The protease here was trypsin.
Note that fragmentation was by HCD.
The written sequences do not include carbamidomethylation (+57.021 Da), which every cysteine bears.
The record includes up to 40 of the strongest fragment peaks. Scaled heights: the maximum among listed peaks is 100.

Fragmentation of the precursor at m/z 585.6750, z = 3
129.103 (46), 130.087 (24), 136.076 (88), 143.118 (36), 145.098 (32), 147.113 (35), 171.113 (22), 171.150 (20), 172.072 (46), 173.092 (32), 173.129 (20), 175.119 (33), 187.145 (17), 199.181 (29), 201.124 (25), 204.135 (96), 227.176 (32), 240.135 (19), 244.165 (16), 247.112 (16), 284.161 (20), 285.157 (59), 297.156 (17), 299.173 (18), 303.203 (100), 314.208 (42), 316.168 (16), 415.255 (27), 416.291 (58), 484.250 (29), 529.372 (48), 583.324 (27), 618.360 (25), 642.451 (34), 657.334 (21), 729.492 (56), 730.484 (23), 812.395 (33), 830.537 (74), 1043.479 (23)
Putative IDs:
#1 NGIQAVGDGLTSLIIVGK (prob. 99%)
PTMs: none
Chemical formula: C77H135N21O25
Cleavages seen: 13 of 17
Neutral mass: 1754.003 Da
Order taken from the database: N1-G2, Q4-A5, G7-G9
Marked peaks:
y1 147.113
y2 204.135
y3 303.203
y4 416.291
y5 529.372
y6 642.451
y7 729.492
y8 830.537
b2 172.072
b3 285.157
b5 484.250
b6 583.324
b9 812.395
y1-H2O 129.103
y1-NH3 130.087
internal-GI-CO 143.118
internal-GI 171.113
internal-SL-CO 173.129
internal-LI-CO 199.181
internal-SL 201.124
internal-LI 227.176
internal-GIQ 299.173
internal-SLI 314.208
internal-LTSL 415.255